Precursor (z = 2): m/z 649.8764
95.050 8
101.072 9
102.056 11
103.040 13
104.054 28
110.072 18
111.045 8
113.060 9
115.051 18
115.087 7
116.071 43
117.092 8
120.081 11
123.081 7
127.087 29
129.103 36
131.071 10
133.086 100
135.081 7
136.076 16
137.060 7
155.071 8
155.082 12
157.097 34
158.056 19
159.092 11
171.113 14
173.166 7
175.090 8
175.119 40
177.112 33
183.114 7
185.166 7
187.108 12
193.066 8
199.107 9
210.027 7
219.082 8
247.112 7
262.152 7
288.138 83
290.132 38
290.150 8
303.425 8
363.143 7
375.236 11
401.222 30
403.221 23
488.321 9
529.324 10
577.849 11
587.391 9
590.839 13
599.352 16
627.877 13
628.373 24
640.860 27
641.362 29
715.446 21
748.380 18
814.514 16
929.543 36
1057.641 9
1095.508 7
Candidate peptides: {"(carb)-TPKDVQVILSR": "75%", "TPK(carb)DVQVILSR": "10%"}
The site of the modification is ambiguous.
From protein: Transcription termination/antitermination protein NusA (nusA, A0A0S4KVX4) | Protein's organism: Candidatus Nitrospira | Measured neutral mass: 1297.738 Da
Marked peaks for the leading candidate:
y1 175.119
y2 262.152
y3 375.236
y4 488.321
y5 587.391
y6 715.446
y7 814.514
y8 929.543
y9 1057.641
y9++ 529.324
y10++ 577.849
precursor-NH3++ 641.362
Imm-Q 101.072

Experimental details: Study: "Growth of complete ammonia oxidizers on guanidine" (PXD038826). Source organism: Candidatus Nitrospira inopinata. Protease for the digest: trypsin. The peptide ions were fragmented by HCD; the mass spectrometer was Q Exactive HF.